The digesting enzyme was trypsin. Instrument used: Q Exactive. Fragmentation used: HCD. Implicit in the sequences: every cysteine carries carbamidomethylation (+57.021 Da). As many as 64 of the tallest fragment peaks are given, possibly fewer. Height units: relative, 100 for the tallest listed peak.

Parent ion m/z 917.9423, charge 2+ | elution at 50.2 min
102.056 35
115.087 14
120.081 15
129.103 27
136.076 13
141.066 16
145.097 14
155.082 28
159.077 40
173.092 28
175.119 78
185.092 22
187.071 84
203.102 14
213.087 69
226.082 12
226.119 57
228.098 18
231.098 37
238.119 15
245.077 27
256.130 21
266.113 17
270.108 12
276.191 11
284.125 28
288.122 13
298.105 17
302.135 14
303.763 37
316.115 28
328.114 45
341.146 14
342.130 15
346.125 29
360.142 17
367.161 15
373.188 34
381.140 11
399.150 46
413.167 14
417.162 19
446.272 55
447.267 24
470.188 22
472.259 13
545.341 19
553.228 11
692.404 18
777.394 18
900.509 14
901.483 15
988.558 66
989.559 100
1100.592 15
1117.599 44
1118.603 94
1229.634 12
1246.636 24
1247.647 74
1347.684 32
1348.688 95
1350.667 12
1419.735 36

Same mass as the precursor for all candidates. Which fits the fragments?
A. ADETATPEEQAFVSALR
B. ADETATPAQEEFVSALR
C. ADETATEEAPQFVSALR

C.

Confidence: very strong, 99%
Peak labels: {"187.071": "b2", "175.119": "y1", "988.558": "y9", "446.272": "y4", "399.150": "b4-H2O", "328.114": "int DET-H2O", "1117.599": "y10", "159.077": "a2", "102.056": "immonium E", "373.188": "int PQF", "1347.684": "y12", "346.125": "int DET", "284.125": "int ETA-H2O", "316.115": "b3", "1246.636": "y11", "470.188": "b5-H2O", "545.341": "y5", "417.162": "b4", "692.404": "y6", "298.105": "b3-H2O", "360.142": "int TEE", "342.130": "int TEE-H2O", "120.081": "immonium F", "302.135": "int ETA", "472.259": "int PQFV", "288.122": "a3"}